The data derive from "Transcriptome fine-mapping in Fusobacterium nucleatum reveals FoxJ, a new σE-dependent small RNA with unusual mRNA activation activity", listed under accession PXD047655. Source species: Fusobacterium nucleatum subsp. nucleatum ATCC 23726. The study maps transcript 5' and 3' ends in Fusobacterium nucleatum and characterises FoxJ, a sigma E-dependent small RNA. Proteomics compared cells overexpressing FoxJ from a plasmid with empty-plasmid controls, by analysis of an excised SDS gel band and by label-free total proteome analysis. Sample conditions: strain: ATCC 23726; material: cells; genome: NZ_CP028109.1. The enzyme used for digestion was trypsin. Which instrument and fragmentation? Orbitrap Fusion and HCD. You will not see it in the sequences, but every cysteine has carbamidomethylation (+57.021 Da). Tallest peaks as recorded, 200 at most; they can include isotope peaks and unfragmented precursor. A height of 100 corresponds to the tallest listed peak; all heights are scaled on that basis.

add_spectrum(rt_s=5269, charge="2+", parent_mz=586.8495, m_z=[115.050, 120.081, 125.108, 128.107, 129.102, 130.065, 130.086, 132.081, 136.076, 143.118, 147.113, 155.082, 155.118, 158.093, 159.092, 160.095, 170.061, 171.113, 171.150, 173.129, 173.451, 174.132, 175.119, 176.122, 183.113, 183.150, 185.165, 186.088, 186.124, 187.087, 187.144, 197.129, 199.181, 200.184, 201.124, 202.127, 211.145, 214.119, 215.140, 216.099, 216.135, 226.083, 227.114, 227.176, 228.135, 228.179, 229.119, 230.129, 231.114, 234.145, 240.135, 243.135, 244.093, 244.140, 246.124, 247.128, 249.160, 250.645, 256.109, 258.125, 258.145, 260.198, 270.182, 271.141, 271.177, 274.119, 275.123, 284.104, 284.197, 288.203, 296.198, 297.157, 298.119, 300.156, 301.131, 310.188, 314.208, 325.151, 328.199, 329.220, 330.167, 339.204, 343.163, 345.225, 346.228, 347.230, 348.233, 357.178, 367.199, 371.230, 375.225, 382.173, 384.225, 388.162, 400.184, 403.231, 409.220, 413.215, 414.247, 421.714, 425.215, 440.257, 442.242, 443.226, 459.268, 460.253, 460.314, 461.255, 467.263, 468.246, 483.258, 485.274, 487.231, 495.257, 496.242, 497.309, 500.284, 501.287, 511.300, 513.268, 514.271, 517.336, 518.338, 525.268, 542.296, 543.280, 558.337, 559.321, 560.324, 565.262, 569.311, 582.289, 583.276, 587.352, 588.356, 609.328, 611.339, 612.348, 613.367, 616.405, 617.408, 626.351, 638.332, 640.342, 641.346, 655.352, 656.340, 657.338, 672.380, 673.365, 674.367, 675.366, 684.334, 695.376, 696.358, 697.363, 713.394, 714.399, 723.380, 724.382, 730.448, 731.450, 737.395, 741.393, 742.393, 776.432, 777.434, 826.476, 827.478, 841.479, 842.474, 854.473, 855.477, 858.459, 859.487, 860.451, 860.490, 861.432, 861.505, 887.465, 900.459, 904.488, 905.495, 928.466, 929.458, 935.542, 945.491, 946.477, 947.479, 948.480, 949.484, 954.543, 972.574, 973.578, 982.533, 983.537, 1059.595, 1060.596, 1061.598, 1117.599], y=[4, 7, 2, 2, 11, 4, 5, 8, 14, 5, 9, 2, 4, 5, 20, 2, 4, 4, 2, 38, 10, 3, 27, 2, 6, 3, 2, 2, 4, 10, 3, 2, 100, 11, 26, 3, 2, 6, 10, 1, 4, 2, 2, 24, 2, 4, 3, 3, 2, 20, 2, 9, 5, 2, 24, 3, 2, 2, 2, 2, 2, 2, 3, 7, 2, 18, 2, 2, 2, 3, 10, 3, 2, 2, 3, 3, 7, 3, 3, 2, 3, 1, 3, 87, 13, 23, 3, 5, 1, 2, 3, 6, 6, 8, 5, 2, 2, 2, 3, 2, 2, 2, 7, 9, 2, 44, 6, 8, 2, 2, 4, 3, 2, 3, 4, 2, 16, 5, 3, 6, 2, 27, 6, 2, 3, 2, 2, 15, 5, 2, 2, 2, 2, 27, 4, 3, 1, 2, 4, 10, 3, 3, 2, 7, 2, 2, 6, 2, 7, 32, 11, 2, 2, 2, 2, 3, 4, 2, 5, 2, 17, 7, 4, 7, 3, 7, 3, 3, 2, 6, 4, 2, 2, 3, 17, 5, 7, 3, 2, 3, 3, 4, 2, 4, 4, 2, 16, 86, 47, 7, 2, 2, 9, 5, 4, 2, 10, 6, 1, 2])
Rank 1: LSIENVGILSK
Probability correct: 0.99
Backbone bonds with an ion: 9 of 10; Organism: Fusobacterium nucleatum; Measured neutral mass: 1171.684 Da; Order not shown by the fragments: L1-S2
Peak assignments:
129.102: y(1)-H2O
130.086: y(1)-NH3
147.113: y(1)
173.129: a(2)
174.132: a(2) isotope
183.113: b(2)-H2O
201.124: b(2)
202.127: b(2) isotope
216.135: y(2)-H2O
234.145: y(2)
270.182: int VGI
271.141: int NVG
284.197: int GIL
296.198: b(3)-H2O
314.208: b(3)
325.151: int ENV-H2O
329.220: y(3)-H2O
330.167: int SIE
343.163: int ENV
347.230: y(3)
348.233: y(3) isotope
357.178: int IEN
371.230: int GILS
384.225: int NVGI
400.184: int ENVG
460.314: y(4)
517.336: y(5)
518.338: y(5) isotope
616.405: y(6)
617.408: y(6) isotope
695.376: b(7)-H2O
696.358: b(7)-NH3
730.448: y(7)
731.450: y(7) isotope
826.476: b(8)
827.478: b(8) isotope
841.479: y(8)-H2O
859.487: y(8)
860.490: y(8) isotope
972.574: y(9)
973.578: y(9) isotope
Likely interfering peptide: LISWNVNGIR/2 at m/z 586.33, with y(1) 175.119, b(2) 227.176, y(2) 288.203, y(3) 345.225, y(4) 459.268, b(4) 500.284, y(5) 558.337, y(6) 672.380, y(7) 858.459, y(8) 945.491